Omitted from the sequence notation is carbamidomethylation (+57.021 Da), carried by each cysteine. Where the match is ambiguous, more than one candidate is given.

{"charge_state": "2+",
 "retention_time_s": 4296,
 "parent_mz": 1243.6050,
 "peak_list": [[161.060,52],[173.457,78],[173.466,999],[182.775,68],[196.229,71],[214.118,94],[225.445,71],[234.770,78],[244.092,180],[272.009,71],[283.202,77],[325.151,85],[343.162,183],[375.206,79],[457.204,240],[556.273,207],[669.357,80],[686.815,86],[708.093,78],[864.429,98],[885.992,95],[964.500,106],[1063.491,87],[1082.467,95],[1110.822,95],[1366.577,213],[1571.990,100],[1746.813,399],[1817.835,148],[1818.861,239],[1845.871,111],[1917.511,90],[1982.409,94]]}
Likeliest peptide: NVNEVIAPALVGMDVTDQCGIDR (90%)
Modified residues: only the fixed ones | Calculated mass: 2485.1941 Da | Bond coverage: 7 of 22 | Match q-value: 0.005 | Observed mass: 2485.195 Da | Order not shown by the fragments: N1-V2, N3-E4, P8-V11, G12-D14, V15-R23
Annotated peaks: 1063.491 = y(9) | 1366.577 = y(12) | 1746.813 = y(16) | 1817.835 = y(17) | 214.118 = b(2) | 457.204 = b(4) | 556.273 = b(5) | 669.357 = b(6) | 325.151 = internal VNE-H2O | 343.162 = internal VNE

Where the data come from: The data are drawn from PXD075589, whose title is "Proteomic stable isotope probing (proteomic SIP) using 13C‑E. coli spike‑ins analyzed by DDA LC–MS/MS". The protease used was trypsin. The peptide ions were fragmented by HCD; the mass spectrometer was Orbitrap Fusion.